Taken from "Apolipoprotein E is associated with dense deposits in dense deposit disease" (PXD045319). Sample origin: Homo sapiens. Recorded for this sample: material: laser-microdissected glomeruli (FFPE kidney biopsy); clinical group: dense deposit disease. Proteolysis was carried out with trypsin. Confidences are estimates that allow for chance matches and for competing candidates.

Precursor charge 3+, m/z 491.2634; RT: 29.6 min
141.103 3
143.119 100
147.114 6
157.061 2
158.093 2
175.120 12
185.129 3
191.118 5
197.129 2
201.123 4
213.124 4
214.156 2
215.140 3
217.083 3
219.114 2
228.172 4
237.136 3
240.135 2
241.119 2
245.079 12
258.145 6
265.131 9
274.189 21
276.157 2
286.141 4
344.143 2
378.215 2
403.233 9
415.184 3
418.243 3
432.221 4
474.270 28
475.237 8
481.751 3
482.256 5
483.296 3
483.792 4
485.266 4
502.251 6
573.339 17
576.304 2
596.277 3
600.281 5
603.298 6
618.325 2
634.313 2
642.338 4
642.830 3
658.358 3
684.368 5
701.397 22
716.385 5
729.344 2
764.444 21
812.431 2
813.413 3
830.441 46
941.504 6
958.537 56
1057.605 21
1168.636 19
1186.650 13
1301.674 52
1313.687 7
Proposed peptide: (cam)-LDEVKEQVAEVR
Match confidence: 0.85
Close rivals: another sequence or form, probability 0.15
Monoisotopic mass: 1470.7678 Da
Backbone bonds with an ion: 11 of 11
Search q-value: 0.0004
Stretches of unproven order: none
Fragment ions:
y1+: 175.120
y2+: 274.189
y3+: 403.233
y4+: 474.270
y5+: 573.339
y6+: 701.397
y7+: 830.441
y8+: 958.537
y9+: 1057.605
y10+: 1186.650
y11+: 1301.674
b2+: 286.141
b3+: 415.184
y1-NH3+: 158.093
y6-NH3+: 684.368
y7-H2O+: 812.431
y7-NH3+: 813.413
y8-NH3+: 941.504
y10-H2O+: 1168.636
y11-NH3++: 642.830
a1+: 143.119
a2+: 258.145
p-H2O+++: 485.266
int. DE-CO: 217.083
int. VK: 228.172
int. DE: 245.079